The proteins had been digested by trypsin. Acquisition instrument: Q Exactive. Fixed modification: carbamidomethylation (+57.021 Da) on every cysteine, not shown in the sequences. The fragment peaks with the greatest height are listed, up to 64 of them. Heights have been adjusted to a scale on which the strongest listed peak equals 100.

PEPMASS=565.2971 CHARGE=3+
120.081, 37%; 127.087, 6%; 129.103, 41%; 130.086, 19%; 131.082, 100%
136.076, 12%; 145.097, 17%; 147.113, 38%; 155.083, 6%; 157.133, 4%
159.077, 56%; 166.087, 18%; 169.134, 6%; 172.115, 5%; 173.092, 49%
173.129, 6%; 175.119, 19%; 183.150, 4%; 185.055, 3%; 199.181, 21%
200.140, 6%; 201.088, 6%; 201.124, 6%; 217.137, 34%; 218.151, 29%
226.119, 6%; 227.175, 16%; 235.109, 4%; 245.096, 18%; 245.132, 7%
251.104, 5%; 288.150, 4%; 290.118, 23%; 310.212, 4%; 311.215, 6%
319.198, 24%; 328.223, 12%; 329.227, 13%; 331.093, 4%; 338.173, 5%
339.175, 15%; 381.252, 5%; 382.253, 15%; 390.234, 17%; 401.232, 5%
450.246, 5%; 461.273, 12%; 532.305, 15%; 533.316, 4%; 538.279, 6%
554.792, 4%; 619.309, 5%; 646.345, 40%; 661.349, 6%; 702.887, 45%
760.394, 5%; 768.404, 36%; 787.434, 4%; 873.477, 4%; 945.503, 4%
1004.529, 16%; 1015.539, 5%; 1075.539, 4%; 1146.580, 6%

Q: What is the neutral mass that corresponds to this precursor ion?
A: That works out to 1692.869 Da: (m/z − 1.00728) × 3.

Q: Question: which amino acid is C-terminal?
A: That is lysine (K).

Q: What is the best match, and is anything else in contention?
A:
#1 SAMIMRPVFEAAATAK [very strong, 99%]

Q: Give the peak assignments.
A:
ion	m/z
y(1)	147.113
y(2)	218.151
y(3)	319.198
y(4)	390.234
y(5)	461.273
y(6)	532.305
y(7)	661.349
y(12)^2+	646.345
y(13)^2+	702.887
y(14)^2+	768.404
b(2)	159.077
b(3)	290.118
y(1)-H2O	129.103
y(1)-NH3	130.086
y(2)-H2O	200.140
y(2)-NH3	201.124
a(2)	131.082
int(AT-CO)	145.097
int(AT-H2O)	155.083
int(AT)	173.092
int(EA)	201.088
int(MI-CO)	217.137
int(MI)	245.132
int(MR)	288.150
int(IMR)	401.232
Imm-F	120.081

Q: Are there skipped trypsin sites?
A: No site was missed.